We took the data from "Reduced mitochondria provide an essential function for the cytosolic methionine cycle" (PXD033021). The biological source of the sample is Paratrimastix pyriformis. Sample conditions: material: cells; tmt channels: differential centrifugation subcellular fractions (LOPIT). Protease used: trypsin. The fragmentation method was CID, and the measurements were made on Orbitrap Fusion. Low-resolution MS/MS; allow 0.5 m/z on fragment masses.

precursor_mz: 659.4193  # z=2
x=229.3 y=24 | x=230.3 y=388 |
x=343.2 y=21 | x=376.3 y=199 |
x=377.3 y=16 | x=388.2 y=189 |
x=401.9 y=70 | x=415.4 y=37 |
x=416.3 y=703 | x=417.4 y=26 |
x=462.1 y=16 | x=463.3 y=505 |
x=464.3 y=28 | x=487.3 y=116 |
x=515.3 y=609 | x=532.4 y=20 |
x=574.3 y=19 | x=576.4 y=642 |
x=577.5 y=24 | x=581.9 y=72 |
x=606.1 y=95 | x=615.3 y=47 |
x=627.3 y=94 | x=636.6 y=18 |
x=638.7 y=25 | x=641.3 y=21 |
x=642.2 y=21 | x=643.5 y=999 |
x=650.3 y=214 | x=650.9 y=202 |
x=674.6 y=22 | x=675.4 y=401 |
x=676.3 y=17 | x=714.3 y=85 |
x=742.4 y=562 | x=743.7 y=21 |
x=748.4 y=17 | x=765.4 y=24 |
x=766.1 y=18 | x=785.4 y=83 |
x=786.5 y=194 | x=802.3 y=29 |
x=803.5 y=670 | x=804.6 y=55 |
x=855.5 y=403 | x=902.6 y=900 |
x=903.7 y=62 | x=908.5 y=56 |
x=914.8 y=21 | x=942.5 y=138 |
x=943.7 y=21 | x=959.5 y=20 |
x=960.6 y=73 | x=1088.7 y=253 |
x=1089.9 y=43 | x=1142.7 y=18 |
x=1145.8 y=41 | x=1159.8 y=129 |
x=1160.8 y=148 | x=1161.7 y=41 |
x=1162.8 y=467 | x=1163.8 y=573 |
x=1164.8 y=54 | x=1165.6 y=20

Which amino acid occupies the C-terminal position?
Lysine, K.

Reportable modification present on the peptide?
Yes. Modification list: a TMT 6/10/11-plex tag on the N-terminus and a TMT 6/10/11-plex tag on K7.

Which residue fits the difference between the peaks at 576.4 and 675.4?
The interval measures 99.0 and matches valine (V), residue mass 99.1.

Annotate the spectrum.
y1 +K(+229.16): 376.3
y2 +S: 463.3
y3 +L: 576.4
y4 +V: 675.4
y5 +Q: 803.5
y6 +V: 902.6
b1 +(+229.16)-W: 416.3
b2 +V: 515.3
b3 +Q: 643.5
b4 +V: 742.4
b5 +L: 855.5
b6 +S: 942.5
y5-H2O: 785.4
y5-NH3: 786.5
a1: 388.2
a2: 487.3
a3: 615.3
a4: 714.3
prec-H2O++: 650.3
y1 13C: 377.3
b1 13C: 417.4
y2 13C: 464.3
y3 13C: 577.5
y4 13C: 676.3
y5 13C: 804.6
y6 13C: 903.7
b6 13C: 943.7

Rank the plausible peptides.
(+229.16)-WVQVLSK(+229.16)
Certainty: near certain, 99%

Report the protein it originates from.
Nucleolar GTP-binding protein 2 (PAPYR_4925, A0ABQ8UL22), residues 284 to 290.

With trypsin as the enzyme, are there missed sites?
Zero.